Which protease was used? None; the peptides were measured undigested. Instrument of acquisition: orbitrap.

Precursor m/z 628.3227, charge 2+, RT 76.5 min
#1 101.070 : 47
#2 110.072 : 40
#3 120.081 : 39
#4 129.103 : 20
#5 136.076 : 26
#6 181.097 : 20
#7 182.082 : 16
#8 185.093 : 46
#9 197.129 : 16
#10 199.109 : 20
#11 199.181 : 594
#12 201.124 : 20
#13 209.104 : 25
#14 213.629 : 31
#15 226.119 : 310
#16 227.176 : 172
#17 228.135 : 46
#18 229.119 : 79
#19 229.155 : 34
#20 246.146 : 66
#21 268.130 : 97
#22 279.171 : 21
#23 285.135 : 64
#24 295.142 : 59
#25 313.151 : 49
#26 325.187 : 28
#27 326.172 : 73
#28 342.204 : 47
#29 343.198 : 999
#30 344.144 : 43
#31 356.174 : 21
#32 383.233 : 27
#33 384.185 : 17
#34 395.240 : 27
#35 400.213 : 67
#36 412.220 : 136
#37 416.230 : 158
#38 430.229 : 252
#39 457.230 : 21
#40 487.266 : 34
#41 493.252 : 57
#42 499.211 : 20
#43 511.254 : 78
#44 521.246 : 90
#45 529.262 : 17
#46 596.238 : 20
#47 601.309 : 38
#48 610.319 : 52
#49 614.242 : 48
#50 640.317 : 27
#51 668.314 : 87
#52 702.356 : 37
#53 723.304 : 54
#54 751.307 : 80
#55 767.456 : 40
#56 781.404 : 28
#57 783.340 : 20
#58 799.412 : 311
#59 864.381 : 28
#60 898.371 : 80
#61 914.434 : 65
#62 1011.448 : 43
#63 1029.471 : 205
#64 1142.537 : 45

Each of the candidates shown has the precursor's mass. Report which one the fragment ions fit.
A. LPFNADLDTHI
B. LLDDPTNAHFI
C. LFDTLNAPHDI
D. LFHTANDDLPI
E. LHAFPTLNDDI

B

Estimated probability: 0.99
Ion assignments:
279.171  y2 +FI
416.230  y3 +H
487.266  y4 +A
601.309  y5 +N
702.356  y6 +T
799.412  y7 +P
400.213  y7(2+)
914.434  y8 +D
1029.471  y9 +D
1142.537  y10 +L
227.176  b2 +LL
342.204  b3 +D
457.230  b4 +D
781.404  y7-H2O
1011.448  y9-H2O
199.181  a2
295.142  internal PTN-H2O
313.151  internal PTN
344.144  internal LDD
356.174  internal AHF
384.185  internal PTNA
521.246  internal PTNAH
668.314  internal PTNAHF
110.072  Imm-H
120.081  Imm-F